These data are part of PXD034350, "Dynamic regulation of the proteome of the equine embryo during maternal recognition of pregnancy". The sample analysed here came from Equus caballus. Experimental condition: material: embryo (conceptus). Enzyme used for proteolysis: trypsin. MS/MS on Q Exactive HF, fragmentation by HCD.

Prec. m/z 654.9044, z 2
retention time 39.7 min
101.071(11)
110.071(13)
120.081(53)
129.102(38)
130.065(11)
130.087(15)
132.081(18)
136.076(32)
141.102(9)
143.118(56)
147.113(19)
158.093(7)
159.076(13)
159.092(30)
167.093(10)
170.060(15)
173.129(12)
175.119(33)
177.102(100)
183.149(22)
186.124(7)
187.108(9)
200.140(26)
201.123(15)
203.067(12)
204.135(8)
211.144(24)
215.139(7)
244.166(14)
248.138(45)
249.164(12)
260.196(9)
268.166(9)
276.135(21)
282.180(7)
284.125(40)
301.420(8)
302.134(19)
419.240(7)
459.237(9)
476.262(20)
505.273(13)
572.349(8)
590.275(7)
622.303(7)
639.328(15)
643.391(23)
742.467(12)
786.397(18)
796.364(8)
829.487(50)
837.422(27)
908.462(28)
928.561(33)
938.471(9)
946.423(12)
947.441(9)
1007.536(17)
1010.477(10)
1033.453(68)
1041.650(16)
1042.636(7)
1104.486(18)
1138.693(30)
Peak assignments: y1 = 175.119, y5 = 572.349, y6 = 643.391, y7 = 742.467, y8 = 829.487, y9 = 928.561, y10 = 1041.650, y11 = 1138.693, b2 = 268.166, y1-17 = 158.093, a1 = 143.118, Q immonium = 101.071
First choice: (cam)-LPLVSVALVQGR (fairly confident)
PTMs: carbamidomethylation on the N-terminus | Share of listed intensity explained: 22% | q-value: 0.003 | Measured neutral mass: 1307.794 Da